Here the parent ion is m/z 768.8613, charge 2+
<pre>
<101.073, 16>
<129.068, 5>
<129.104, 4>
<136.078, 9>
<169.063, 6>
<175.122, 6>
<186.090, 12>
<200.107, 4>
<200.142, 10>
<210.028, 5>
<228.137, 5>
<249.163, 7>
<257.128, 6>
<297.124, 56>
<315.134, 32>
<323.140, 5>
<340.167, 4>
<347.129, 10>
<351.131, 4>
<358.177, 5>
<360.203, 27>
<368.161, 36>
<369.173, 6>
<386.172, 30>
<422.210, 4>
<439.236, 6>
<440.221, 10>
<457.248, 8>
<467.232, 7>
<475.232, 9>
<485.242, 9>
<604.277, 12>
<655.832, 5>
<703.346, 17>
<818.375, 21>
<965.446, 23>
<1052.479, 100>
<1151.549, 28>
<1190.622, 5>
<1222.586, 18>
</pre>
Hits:
  EGQAVSFDVEDGQR (99%)
Modifications: none
Elemental formula: C63H97N19O26
Theoretical neutral mass: 1535.6852 Da
From protein: Cold-shock protein (cspC, A0A1D2KNC0)
Location: 43-56
Species: Brochothrix thermosphacta
Precursor neutral mass: 1535.708 Da
Peak assignments:
101.07  immonium Q
169.06  b_2-H2O+
175.12  y_1+
186.09  internal GQ
200.11  internal QA
257.13  internal GQA
297.12  b_3-H2O+
315.13  b_3+
358.18  a_4+
360.20  y_3+
368.16  b_4-H2O+
386.17  b_4+
457.25  a_5+
467.23  b_5-H2O+
475.23  y_4+
485.24  b_5+
604.28  y_5+
703.35  y_6+
818.38  y_7+
965.45  y_8+
1052.48  y_9+
1151.55  y_10+
1222.59  y_11+

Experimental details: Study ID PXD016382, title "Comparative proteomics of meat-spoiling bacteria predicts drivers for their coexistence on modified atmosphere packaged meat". Sample conditions: material: bacterial cells; medium: meat simulation medium; time: exponential growth phase. Protease: trypsin. Recorded with HCD fragmentation (instrument: Q Exactive HF-X).